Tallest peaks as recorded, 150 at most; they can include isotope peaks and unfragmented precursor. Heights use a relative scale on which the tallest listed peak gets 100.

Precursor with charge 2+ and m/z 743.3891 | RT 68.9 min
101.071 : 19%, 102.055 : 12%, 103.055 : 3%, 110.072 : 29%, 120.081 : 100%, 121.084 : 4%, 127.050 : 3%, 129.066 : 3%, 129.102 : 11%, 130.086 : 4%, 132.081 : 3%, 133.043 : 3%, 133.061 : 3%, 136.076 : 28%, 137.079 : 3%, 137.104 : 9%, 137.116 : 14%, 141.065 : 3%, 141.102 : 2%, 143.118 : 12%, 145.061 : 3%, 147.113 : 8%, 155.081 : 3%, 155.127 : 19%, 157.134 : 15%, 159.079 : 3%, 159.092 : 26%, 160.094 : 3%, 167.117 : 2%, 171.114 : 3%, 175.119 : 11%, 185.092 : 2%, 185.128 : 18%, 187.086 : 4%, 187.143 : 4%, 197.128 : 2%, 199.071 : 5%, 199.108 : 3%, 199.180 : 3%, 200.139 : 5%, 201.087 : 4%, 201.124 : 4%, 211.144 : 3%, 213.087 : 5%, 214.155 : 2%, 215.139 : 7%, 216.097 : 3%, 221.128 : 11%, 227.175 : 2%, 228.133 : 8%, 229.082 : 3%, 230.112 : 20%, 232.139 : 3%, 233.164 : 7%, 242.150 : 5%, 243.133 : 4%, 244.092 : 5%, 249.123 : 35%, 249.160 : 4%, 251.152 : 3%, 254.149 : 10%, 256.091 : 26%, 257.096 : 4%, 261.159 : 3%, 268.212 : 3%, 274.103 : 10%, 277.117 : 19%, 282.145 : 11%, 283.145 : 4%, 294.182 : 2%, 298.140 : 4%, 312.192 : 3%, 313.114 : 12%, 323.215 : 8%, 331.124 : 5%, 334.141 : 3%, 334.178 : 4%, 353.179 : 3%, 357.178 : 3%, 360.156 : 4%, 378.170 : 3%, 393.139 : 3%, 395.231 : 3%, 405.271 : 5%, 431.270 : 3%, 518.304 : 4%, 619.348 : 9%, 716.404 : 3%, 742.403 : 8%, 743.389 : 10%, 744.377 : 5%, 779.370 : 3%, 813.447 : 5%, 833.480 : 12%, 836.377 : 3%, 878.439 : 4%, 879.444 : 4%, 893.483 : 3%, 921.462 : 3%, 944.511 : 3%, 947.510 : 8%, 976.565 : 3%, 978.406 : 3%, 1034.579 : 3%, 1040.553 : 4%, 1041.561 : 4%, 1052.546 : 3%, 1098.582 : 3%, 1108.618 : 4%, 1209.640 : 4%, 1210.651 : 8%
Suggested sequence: FETFQTITSYIK(+8) (95%)
Elemental formula: C64[13C]6H104N12[15N]2O21 | Calculated monoisotopic mass: 1484.7642 Da | Error: -0.4 ppm | Matched intensity: 38% | Bonds covered: 8 of 11 | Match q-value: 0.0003 | Taxon: Homo sapiens | Order taken from the database: F1-E2, F4-Q5, T6-I7
Matched peaks: 155.13 is y1, 268.21 is y2, 431.27 is y3, 518.30 is y4, 619.35 is y5, 833.48 is y7, 1108.62 is y9, 1209.64 is y10, 277.12 is b2, 378.17 is b3, 137.12 is y1-18, 944.51 is y8-17, 360.16 is b3-18, 249.12 is a2, 743.39 is precursor^2+, 101.07 is immonium Q, 102.06 is immonium E, 120.08 is immonium F, 136.08 is immonium Y, 121.08 is immonium F iso1, 137.08 is immonium Y iso1

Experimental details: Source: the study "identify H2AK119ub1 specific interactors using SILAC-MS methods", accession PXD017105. Sample source (organism): Homo sapiens. The sample: strain: HEK293T; material: nuclear extract pull-down; extract: mononucleosome pull-down, in-gel digest; bait: H2AK119ub1 mononucleosome and unmodified H2A mononucleosome mixed. The proteins were cleaved with trypsin. Acquired on Q Exactive with HCD.